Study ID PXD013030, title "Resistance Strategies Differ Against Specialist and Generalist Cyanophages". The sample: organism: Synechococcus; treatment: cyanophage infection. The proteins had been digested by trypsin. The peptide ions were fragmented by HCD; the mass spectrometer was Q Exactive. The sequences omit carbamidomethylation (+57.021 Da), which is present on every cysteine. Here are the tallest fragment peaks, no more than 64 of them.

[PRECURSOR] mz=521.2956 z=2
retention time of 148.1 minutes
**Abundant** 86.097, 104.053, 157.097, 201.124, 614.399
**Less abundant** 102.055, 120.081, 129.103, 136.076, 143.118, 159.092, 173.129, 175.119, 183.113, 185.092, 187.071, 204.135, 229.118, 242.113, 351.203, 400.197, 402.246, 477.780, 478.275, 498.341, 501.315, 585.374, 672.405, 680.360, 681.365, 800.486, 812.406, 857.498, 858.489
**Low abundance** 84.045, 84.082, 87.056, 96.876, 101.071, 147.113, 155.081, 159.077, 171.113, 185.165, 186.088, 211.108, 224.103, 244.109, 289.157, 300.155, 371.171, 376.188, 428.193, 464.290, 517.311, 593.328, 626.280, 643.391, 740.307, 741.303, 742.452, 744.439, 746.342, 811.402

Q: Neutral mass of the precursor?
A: With 1.00728 as the proton mass, (m/z − 1.00728) × 2 = 1040.577 Da.

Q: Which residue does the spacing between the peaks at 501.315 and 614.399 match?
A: With a residue mass of 113.084, leucine or isoleucine (L/I) matches the gap of 113.084.

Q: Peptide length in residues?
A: 9 residues.

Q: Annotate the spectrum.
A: 86.097 -> imm. L/I; 87.056 -> imm. N; 157.097 -> a2; 159.092 -> imm. W; 175.119 -> y1; 185.092 -> b2; 224.103 -> b3-H2O; 242.113 -> b3; 400.197 -> a4; 402.246 -> y3; 428.193 -> b4; 477.780 -> y8 2+; 501.315 -> y4; 614.399 -> y5; 800.486 -> y6; 857.498 -> y7

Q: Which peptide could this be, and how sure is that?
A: SPGWLVINR (prob. 0.99)
Another precursor seems to contribute: EVMSELFGK (2+, m/z 520.26): 147.113 -> y1; 204.135 -> y2; 229.118 -> b2; 351.203 -> y3; 464.290 -> y4; 593.328 -> y5; 680.360 -> y6; 811.402 -> y7